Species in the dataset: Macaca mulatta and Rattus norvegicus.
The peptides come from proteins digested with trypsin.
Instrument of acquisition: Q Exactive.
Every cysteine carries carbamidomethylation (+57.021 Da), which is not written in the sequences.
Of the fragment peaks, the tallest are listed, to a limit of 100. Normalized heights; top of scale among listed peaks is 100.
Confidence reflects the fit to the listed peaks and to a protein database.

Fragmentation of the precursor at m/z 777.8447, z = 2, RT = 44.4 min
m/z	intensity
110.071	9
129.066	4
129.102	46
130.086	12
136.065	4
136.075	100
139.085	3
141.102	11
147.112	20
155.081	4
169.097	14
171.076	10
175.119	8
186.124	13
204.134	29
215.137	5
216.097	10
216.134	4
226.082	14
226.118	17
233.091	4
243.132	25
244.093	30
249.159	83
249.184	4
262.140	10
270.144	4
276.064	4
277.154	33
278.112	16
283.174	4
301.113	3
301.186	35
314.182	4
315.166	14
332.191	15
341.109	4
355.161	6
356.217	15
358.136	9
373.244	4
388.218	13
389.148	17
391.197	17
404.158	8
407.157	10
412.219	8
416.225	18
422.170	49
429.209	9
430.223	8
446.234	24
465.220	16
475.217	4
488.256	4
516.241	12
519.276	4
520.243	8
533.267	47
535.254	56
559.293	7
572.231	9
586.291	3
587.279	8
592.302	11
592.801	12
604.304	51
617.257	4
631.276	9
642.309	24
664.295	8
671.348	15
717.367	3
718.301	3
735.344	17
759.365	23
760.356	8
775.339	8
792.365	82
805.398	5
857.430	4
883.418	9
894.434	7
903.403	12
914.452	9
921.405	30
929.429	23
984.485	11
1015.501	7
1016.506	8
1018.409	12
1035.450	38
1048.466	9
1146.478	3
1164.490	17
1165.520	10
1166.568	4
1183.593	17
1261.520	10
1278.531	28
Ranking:
1) LYNENEGMASNQGK - confident
Mods: none
Calculated monoisotopic mass: 1553.6780 Da
Error: -2.0 ppm
Protein match: Transcription elongation factor A like 4 (TCEAL4, F6WKV6)
Protein positions: 4-17
Precursor neutral mass: 1553.675 Da
Order not fixed by the main ion series: L1-Y2
Explained peaks: 129.10 y1-H2O, 130.09 y1-NH3, 136.08 imm Y, 147.11 y1, 186.12 y2-H2O, 204.13 y2, 216.10 internal NE-CO, 226.08 internal NE-H2O, 244.09 internal NE, 249.16 a2, 277.15 b2, 278.11 internal YN, 301.11 internal NEG, 314.18 y3-H2O, 315.17 y3-NH3, 332.19 y3, 358.14 internal NEN, 389.15 internal EGMA, 391.20 b3, 404.16 internal MASN, 407.16 internal YNE, 429.21 y4-NH3, 446.23 y4, 516.24 y5-NH3, 520.24 b4, 533.27 y5, 586.29 y6-H2O, 587.28 y6-NH3, 604.30 y6, 617.26 b5-NH3, 735.34 y7, 775.34 y8-NH3, 792.37 y8, 903.40 y9-H2O, 921.41 y9, 1035.45 y10, 1146.48 y11-H2O, 1164.49 y11, 1278.53 y12